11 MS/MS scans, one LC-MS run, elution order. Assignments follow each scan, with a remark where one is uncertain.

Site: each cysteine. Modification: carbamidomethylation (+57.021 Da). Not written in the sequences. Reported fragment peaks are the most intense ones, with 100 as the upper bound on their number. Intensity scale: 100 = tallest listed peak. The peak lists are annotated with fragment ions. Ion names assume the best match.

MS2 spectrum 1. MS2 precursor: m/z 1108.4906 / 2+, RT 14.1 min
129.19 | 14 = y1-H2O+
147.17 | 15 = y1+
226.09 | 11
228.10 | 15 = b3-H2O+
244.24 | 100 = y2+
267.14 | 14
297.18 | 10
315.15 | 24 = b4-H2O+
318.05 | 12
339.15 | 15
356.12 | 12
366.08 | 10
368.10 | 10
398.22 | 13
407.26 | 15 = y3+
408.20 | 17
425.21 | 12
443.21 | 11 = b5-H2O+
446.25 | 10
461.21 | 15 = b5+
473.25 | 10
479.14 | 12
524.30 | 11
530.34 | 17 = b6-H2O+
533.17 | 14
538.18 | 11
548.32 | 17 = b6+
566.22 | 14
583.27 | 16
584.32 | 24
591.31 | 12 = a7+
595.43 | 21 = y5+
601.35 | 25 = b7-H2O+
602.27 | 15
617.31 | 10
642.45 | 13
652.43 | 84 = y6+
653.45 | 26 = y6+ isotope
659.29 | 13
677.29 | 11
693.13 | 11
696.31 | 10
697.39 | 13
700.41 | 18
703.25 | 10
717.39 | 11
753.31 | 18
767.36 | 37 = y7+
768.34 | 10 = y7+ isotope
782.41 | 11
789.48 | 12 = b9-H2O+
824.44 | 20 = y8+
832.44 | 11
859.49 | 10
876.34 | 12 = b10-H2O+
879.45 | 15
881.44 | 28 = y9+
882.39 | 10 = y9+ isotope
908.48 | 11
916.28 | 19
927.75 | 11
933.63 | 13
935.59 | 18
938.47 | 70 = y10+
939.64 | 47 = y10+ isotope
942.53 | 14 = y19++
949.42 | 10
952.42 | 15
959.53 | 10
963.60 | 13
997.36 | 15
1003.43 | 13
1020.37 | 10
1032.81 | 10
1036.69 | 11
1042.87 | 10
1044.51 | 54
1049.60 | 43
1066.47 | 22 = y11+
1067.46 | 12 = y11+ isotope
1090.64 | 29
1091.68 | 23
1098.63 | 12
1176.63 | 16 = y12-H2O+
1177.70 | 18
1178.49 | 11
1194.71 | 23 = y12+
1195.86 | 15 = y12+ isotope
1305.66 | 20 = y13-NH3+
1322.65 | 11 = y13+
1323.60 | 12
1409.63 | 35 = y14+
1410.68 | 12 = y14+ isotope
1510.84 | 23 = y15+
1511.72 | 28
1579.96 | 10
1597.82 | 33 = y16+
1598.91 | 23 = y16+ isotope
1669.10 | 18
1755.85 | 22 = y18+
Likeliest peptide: GTSSQSASTSQQQGGGN(+0.98)GSTYPK
Reliability: high, 95%
Could also be: n/a
Chemical formula: C87H138N28O40; Calculated mass: 2214.9625 Da; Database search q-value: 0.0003; Taxon: Toxoplasma gondii; Order not fixed by the main ion series: G1-S4, S19-T20

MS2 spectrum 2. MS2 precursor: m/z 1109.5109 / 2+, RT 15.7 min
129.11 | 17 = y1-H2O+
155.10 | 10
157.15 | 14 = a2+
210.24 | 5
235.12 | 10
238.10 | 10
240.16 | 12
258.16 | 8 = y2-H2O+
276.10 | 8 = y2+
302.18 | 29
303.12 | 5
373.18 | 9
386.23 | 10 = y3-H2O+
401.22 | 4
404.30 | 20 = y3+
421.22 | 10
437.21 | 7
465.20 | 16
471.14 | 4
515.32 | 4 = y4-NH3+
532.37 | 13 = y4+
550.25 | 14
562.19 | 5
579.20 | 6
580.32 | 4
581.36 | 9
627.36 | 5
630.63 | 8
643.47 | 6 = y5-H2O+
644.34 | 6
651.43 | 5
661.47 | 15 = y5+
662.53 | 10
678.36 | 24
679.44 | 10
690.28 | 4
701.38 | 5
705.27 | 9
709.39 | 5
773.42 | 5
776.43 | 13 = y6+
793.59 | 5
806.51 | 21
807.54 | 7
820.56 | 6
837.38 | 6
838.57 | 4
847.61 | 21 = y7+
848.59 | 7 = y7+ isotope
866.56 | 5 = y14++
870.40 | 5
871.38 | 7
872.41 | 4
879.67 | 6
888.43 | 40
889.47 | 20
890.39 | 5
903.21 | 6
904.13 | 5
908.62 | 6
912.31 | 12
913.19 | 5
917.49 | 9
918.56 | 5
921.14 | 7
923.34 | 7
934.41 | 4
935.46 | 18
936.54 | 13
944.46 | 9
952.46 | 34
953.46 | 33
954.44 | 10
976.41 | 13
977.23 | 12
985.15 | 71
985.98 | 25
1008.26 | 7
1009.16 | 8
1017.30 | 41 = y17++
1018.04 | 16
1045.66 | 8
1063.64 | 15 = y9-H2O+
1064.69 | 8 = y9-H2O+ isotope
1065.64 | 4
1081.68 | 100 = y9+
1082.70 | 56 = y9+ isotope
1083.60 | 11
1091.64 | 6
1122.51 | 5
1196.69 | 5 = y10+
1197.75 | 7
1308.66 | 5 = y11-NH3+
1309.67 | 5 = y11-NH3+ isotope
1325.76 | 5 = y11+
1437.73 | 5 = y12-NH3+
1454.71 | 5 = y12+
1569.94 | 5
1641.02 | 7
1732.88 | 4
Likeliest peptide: AIPGM(+15.99)YNEEDPHADEKKEK selected as M+1
Reliability: high, 95%
Could also be: n/a
Chemical formula: C94H145N25O35S; Calculated mass: 2216.0056 Da; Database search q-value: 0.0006; Taxon: Toxoplasma gondii; Order not fixed by the main ion series: A1-I2, P3-M5, Y6-N7, P11-H12, E18-K19

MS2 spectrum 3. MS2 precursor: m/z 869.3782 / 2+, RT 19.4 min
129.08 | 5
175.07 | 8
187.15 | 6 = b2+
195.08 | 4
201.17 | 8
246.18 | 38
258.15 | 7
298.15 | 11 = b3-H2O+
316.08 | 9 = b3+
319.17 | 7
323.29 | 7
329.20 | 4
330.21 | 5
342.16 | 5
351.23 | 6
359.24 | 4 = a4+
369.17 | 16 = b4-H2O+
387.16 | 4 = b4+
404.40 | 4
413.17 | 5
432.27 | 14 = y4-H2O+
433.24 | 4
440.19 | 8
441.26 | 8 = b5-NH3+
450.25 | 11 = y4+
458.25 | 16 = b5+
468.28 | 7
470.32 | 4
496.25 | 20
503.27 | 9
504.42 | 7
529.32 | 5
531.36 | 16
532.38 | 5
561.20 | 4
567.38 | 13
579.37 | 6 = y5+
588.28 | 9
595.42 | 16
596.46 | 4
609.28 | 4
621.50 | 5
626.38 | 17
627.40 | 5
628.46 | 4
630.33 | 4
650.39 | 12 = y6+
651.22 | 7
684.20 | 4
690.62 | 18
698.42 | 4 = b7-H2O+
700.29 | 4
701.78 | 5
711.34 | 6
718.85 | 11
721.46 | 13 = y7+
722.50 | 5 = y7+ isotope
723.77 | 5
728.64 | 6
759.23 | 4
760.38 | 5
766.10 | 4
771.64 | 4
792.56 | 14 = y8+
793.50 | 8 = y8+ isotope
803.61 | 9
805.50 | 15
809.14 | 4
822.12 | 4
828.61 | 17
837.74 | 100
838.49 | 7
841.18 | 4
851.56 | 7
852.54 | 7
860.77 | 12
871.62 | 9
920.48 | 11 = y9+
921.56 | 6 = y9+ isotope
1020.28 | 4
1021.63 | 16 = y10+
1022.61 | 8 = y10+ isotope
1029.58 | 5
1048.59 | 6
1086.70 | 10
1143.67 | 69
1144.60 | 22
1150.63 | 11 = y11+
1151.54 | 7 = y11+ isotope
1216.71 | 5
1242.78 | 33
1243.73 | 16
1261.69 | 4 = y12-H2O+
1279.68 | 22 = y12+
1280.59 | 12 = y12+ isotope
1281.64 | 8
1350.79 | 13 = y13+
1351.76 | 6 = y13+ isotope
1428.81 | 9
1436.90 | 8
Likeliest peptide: EGEAAEETQAAAESSEK selected as M+1
Reliability: very high, 99%
Could also be: n/a
Chemical formula: C68H109N19O34; Calculated mass: 1735.7384 Da; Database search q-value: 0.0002; Taxon: Toxoplasma gondii; Order not fixed by the main ion series: E1-G2, S14-K17

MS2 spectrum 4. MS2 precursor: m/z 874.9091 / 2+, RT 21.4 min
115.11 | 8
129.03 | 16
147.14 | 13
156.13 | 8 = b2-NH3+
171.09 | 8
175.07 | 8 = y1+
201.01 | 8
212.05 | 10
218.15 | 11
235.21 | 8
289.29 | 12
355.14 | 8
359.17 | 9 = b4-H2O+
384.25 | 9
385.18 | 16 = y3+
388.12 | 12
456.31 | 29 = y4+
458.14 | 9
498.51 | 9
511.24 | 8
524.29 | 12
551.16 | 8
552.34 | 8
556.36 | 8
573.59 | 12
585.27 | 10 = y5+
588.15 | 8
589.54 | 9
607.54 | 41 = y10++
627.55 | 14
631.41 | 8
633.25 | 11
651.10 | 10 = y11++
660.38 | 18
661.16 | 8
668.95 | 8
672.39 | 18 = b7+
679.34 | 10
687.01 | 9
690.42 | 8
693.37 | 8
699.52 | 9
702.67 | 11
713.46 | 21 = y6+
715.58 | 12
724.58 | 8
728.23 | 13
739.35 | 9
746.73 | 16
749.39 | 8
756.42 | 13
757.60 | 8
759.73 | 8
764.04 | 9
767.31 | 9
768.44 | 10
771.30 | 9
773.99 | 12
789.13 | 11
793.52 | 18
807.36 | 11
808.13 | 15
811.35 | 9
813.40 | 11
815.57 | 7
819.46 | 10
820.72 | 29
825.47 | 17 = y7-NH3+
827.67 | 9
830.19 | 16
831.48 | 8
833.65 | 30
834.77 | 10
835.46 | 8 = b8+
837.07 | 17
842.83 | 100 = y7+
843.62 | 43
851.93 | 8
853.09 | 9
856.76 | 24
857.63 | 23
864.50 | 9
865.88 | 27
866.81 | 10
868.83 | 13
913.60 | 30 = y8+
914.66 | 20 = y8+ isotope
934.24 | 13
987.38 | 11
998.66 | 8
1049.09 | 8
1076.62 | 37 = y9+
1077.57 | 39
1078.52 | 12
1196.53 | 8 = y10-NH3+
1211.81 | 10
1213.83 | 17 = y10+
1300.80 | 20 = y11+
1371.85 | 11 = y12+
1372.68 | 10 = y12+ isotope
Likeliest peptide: ATGM(+15.99)ASHYAEQEAPLR selected as M+1
Reliability: very high, 99%
Could also be: n/a
Chemical formula: C73H114N22O26S; Calculated mass: 1746.7995 Da; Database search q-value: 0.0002; Taxon: Toxoplasma gondii; Order not fixed by the main ion series: A1-M4, P14-L15

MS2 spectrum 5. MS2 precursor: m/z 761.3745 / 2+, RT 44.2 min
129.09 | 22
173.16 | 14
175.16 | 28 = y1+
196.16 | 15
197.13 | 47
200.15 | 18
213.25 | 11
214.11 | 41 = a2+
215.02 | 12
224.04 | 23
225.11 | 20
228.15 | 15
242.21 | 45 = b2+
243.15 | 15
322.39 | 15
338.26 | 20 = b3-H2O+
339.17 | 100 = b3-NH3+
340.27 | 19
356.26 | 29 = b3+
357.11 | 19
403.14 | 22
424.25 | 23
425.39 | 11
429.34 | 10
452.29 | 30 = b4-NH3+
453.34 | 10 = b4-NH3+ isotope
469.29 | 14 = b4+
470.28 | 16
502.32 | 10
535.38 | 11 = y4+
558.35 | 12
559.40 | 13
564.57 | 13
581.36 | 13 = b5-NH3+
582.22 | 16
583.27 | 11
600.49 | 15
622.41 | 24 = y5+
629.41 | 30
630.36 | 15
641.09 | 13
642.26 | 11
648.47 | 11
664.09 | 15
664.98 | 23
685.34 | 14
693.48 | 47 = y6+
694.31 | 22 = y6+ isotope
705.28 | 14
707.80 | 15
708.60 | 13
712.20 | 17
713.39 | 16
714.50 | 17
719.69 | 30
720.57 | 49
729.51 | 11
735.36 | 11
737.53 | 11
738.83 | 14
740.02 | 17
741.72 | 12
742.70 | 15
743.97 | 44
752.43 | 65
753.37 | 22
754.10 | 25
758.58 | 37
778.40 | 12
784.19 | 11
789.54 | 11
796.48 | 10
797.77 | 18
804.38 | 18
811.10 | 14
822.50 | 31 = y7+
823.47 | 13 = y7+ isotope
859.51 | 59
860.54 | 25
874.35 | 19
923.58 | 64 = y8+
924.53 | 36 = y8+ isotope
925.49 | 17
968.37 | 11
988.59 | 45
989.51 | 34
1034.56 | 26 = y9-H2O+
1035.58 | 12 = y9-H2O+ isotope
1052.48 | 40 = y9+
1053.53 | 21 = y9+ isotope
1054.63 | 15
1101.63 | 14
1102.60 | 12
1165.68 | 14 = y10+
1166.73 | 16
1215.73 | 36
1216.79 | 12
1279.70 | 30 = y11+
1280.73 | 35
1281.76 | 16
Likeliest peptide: QLNLETEASNVM(+15.99)R selected as M+1
Reliability: very high, 99%
Could also be: n/a
Chemical formula: C61H105N19O24S; Calculated mass: 1519.7301 Da; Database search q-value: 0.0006; Taxon: Toxoplasma gondii; Order not fixed by the main ion series: Q1-L2, N10-M12

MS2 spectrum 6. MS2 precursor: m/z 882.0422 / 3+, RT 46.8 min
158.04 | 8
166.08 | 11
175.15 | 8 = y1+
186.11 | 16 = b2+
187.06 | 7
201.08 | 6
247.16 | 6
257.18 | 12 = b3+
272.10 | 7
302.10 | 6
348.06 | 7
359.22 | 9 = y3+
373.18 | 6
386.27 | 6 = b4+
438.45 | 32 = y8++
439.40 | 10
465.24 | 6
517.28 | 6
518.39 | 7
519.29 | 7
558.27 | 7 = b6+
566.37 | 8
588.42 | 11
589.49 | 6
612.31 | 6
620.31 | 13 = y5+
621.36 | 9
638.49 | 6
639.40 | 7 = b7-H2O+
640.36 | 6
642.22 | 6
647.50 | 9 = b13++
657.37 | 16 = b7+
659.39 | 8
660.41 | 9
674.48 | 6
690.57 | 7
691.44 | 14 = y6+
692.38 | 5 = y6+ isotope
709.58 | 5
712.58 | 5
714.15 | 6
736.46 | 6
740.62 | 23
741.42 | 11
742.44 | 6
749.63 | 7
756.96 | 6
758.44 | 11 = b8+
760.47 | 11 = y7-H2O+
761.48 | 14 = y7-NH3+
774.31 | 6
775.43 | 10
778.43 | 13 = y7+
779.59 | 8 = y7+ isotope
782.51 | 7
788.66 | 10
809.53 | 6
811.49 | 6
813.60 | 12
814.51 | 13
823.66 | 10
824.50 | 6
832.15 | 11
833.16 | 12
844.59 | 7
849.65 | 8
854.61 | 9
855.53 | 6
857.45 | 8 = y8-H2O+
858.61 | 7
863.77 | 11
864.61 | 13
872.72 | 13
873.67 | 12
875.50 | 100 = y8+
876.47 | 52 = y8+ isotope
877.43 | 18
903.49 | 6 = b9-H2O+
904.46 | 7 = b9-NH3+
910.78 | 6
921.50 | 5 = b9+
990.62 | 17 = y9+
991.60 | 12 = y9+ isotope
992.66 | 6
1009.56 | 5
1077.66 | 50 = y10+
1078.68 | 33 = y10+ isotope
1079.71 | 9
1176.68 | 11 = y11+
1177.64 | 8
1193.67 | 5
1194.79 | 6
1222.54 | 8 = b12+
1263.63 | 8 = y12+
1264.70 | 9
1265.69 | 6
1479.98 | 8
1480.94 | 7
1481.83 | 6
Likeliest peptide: NAAEGDVTYGDEASSVSDPSATCSPR selected as M+1
Reliability: very high, 99%
Could also be: n/a
Chemical formula: C105H163N31O47S; Calculated mass: 2642.1038 Da; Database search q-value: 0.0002; Taxon: Toxoplasma gondii; Order not fixed by the main ion series: N1-A2, G5-D6, G10-E12, T22-C23, S24-P25

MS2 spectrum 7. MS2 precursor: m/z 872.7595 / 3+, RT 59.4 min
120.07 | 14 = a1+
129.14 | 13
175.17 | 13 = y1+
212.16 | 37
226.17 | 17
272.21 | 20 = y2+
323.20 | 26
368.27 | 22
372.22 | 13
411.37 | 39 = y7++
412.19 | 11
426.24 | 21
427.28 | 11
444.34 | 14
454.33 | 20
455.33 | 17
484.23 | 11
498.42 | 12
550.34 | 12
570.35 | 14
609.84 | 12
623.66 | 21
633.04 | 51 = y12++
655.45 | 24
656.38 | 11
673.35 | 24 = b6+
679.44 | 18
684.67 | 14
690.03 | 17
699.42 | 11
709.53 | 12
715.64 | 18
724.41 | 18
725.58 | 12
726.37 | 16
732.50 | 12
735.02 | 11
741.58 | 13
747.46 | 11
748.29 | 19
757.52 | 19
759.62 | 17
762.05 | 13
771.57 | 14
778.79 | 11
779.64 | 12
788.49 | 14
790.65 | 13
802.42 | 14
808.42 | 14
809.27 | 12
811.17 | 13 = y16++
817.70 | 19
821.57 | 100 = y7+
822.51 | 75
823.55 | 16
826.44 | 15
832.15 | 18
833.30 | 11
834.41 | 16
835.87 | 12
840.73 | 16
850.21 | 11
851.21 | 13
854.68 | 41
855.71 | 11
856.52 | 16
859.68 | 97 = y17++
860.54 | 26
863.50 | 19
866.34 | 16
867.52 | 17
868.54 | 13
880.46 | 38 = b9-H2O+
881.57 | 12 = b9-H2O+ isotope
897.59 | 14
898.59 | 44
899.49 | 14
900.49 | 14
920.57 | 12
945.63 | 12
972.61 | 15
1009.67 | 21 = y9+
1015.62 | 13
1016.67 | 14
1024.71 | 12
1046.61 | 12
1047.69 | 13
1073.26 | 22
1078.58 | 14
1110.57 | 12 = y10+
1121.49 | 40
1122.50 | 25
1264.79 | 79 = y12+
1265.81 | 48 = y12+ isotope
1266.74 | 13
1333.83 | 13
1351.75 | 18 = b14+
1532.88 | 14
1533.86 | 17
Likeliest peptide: M(+15.99)QPQTAPGAPPAGMPGTGMPPQQVPR selected as M+1
Reliability: very high, 99%
Could also be: n/a
Chemical formula: C111H179N33O34S3; Calculated mass: 2614.2454 Da; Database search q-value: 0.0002; Taxon: Toxoplasma gondii; Order not fixed by the main ion series: M1-A6, P7-A9, P11-M14, P15-G16, G18-M19, P20-V24

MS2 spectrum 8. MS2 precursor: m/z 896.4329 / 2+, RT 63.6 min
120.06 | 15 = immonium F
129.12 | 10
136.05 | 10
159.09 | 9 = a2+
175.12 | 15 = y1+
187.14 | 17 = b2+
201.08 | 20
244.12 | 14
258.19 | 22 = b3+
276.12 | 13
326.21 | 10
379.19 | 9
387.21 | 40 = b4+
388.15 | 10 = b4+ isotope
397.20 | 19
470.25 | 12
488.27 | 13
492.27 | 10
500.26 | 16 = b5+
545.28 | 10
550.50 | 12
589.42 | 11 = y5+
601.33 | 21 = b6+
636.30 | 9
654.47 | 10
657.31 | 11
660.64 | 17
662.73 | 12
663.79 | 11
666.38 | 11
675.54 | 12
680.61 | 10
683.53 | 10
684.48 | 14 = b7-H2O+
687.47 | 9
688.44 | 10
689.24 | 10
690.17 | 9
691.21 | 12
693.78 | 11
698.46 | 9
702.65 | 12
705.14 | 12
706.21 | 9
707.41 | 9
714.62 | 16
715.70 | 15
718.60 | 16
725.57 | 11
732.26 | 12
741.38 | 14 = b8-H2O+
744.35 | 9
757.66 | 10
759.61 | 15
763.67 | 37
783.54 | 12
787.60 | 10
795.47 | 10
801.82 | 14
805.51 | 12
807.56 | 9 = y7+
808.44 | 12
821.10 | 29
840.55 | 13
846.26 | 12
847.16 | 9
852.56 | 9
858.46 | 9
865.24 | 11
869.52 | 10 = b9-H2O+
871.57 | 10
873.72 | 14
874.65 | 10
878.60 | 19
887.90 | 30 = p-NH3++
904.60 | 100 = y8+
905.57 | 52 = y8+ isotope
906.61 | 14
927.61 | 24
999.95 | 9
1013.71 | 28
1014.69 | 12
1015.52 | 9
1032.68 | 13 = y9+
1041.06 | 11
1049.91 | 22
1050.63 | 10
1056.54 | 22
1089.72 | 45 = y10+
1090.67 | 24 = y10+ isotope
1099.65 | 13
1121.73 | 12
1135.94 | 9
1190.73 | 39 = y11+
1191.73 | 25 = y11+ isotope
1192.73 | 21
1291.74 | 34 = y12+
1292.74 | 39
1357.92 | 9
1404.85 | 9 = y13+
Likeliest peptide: DAAELTTGQPFAGEVER selected as M+1
Reliability: very high, 99%
Could also be: n/a
Chemical formula: C76H119N21O29; Calculated mass: 1789.8483 Da; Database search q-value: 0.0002; Taxon: Toxoplasma gondii; Order not fixed by the main ion series: D1-A2, F11-A12, G13-E16

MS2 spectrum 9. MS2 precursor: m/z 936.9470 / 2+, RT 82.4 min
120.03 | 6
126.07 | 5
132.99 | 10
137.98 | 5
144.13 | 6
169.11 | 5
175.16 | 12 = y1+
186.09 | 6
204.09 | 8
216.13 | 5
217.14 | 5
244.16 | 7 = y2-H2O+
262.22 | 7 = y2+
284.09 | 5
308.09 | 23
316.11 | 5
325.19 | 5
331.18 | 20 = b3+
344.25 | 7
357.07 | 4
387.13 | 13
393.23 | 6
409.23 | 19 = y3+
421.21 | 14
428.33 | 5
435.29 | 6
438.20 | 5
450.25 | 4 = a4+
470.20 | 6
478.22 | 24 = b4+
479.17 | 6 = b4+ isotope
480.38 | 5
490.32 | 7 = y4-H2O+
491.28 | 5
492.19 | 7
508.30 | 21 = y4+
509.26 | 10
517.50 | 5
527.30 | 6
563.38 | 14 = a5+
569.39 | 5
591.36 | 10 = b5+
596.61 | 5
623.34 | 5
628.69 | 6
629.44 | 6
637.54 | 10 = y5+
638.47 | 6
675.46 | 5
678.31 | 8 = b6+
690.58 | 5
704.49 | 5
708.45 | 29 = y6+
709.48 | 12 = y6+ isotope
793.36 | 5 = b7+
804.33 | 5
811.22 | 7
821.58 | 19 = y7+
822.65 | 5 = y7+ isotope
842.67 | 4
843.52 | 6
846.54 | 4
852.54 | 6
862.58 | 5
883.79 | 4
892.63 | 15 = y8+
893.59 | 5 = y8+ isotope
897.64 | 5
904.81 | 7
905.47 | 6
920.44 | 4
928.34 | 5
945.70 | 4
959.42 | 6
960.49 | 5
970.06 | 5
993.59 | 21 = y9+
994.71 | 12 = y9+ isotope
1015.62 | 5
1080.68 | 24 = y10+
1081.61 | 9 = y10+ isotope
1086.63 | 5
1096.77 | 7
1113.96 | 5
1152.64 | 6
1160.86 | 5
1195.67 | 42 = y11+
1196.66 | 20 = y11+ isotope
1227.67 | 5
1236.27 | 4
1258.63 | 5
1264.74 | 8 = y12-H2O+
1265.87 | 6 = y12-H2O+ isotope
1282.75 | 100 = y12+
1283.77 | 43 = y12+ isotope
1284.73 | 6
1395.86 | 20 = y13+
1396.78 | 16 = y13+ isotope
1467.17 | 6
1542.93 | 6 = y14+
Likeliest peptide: AVCM(+15.99)ISN(+0.98)STAIAEVFSR
Reliability: very high, 99%
Could also be: n/a
Chemical formula: C78H129N21O28S2; Calculated mass: 1871.8757 Da; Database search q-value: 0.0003; Taxon: Toxoplasma gondii; Order not fixed by the main ion series: A1-C3

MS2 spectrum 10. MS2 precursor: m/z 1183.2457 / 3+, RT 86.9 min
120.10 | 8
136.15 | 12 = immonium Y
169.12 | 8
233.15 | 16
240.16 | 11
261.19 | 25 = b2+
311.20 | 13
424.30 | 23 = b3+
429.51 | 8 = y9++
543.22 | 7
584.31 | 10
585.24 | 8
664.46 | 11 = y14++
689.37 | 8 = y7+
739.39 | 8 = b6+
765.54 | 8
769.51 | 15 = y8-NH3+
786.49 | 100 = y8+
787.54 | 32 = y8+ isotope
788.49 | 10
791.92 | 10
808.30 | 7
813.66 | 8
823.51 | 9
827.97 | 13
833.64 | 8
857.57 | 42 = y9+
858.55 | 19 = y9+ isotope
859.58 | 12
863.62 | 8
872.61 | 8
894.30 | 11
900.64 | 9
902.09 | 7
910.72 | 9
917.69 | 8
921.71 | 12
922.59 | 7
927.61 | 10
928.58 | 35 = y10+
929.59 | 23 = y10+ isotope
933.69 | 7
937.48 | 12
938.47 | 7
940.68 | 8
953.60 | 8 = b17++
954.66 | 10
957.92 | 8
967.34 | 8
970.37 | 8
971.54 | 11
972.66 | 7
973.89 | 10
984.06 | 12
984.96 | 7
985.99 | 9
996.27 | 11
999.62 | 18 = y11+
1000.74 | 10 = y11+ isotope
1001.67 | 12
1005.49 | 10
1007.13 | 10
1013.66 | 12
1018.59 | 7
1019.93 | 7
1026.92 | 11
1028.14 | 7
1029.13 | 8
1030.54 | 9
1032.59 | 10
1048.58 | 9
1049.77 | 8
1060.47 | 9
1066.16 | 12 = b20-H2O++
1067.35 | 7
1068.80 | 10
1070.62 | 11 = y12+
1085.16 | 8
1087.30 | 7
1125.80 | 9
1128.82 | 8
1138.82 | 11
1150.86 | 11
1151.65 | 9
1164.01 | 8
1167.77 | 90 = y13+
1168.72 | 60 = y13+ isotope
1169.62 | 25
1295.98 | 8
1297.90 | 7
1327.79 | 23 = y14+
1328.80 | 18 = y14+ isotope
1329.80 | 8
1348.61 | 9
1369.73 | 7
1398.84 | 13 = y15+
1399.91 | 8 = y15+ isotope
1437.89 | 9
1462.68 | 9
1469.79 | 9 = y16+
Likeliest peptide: FIYLSDICSSLHPSTLATAAACPAAAAPGASANNR selected as M+1
Reliability: low, 50%
Could also be: FLYLSDICSSLHPSTLATAAACPAAAAPGASANNR selected as M+1 (low, 50%)

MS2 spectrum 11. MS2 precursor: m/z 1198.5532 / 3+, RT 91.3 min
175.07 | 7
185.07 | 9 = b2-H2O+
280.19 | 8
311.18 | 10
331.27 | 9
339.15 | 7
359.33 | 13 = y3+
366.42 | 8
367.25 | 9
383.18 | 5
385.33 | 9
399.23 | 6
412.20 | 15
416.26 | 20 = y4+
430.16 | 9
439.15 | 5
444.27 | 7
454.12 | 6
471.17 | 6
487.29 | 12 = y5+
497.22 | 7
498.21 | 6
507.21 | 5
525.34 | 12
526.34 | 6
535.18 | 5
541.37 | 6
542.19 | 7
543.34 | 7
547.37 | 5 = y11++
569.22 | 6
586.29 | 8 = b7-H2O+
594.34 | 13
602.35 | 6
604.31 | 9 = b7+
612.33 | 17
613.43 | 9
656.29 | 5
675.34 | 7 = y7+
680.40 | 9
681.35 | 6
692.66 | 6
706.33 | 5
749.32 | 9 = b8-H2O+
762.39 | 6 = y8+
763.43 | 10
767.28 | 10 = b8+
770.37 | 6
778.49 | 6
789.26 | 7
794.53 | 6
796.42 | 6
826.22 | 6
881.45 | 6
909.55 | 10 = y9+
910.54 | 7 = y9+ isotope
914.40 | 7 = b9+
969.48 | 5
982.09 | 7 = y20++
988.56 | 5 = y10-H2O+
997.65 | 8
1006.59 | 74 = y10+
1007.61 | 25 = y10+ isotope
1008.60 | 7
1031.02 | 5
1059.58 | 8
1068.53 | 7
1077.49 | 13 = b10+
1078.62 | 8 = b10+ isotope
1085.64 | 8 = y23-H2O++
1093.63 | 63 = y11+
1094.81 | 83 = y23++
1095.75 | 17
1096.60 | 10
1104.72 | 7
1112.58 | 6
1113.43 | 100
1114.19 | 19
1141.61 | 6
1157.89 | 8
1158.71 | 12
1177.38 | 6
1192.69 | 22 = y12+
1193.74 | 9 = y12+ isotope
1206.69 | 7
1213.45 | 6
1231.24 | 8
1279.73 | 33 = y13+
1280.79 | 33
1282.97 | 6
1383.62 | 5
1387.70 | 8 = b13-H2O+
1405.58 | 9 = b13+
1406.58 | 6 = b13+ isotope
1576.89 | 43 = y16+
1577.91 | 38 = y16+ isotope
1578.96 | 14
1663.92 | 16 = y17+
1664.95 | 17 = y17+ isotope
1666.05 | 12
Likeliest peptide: DSDAGSAYM(+15.99)YQSLPAGGELSPSLSVSPFSSTAGPSR selected as M+1
Reliability: very high, 99%
Could also be: n/a
Chemical formula: C153H234N40O58S; Calculated mass: 3591.6311 Da; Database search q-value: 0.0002; Taxon: Toxoplasma gondii; Order not fixed by the main ion series: D1-A7, Q11-L13, P14-G16, G17-L19, P21-L23, S30-T31, P34-R36

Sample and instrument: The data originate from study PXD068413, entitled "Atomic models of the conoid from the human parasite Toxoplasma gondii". Source organism: Toxoplasma gondii. Protease: trypsin. Instrument of acquisition: Orbitrap Eclipse. Fragment m/z values are accurate only to about 0.5.